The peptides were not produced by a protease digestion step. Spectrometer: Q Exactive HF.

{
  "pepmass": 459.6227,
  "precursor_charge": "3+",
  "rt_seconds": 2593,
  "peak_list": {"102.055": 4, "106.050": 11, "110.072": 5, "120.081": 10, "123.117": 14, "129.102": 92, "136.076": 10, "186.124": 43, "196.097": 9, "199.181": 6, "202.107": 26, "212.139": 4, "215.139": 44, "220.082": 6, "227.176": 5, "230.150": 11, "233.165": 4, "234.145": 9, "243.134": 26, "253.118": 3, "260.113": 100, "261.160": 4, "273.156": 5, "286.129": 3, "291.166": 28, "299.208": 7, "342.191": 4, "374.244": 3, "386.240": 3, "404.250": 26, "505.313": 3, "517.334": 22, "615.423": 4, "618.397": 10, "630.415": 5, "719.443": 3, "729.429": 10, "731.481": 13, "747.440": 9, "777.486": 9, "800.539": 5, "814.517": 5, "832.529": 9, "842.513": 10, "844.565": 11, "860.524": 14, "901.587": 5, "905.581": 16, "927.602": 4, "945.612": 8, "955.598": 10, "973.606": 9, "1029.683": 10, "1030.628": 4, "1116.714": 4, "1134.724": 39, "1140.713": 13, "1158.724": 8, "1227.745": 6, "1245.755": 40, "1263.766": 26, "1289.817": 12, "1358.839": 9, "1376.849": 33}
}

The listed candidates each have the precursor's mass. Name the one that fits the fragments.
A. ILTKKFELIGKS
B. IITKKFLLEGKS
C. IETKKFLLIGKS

C, sequence IETKKFLLIGKS. Counting the matched b and y ions gives 10 for A, 7 for B and 14 for C.

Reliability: very strong
Labelled peaks: {"y1 +S": 106.050, "y2 +K": 234.145, "y3 +G": 291.166, "y4 +I": 404.250, "y5 +L": 517.334, "y6 +L": 630.415, "y7 +F": 777.486, "y8 +K": 905.581, "y10 +TK": 1134.724, "y11 +E": 1263.766, "b2 +IE": 243.134, "b6": 747.440, "b7 +L": 860.524, "b8 +L": 973.606, "y3-H2O": 273.156, "y4-H2O": 386.240, "y10-H2O": 1116.714, "y11-H2O": 1245.755, "b6-H2O": 729.429, "b7-H2O": 842.513, "b8-H2O": 955.598, "a2": 215.139, "a6": 719.443, "a7": 832.529, "a8": 945.612, "prec": 1376.849, "GK internal": 186.124, "LL-CO internal": 199.181, "TK-H2O internal": 212.139, "LL internal": 227.176, "TK internal": 230.150, "FL-CO internal": 233.165, "FL internal": 261.160, "IGK internal": 299.208, "FLL internal": 374.244, "TKKF internal": 505.313, "E immonium": 102.055, "F immonium": 120.081}